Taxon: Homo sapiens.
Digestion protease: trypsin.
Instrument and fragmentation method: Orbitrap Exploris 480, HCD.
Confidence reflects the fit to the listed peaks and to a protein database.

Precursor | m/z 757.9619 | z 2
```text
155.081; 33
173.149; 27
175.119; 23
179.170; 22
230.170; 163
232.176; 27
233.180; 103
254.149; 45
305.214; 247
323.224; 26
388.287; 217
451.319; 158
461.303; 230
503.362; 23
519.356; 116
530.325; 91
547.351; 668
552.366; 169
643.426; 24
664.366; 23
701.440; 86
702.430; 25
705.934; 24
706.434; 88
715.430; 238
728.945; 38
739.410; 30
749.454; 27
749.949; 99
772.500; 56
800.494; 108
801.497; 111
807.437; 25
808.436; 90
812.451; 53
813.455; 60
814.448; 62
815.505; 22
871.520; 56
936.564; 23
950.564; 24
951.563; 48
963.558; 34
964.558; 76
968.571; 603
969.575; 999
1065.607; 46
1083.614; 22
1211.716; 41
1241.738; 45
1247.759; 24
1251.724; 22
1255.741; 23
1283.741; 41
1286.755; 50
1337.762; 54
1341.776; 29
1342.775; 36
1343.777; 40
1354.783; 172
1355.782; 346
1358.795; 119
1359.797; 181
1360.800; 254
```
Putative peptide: NK(tmtpro)PGVYTK(tmtpro), confident
PTMs: a TMTpro tag on K2 and a TMTpro tag on K8
Formula: C57[13C]14H117N13[15N]4O18
Mass error: -1.4 ppm
Share of listed intensity explained: 39%
Backbone bonds with an ion: 5 of 7
Order not fixed by the main ion series: N1-K2, G4-V5
Peak annotations: {"254.15": "internal PGV", "305.21": "tag ion", "451.32": "y1", "519.36": "a2", "530.33": "b2-NH3", "547.35": "b2", "552.37": "y2", "715.43": "y3", "749.45": "prec-NH3++", "772.50": "a5", "800.49": "b5", "801.50": "b5 isotope", "871.52": "y5", "950.56": "y6-H2O", "963.56": "b6", "968.57": "y6"}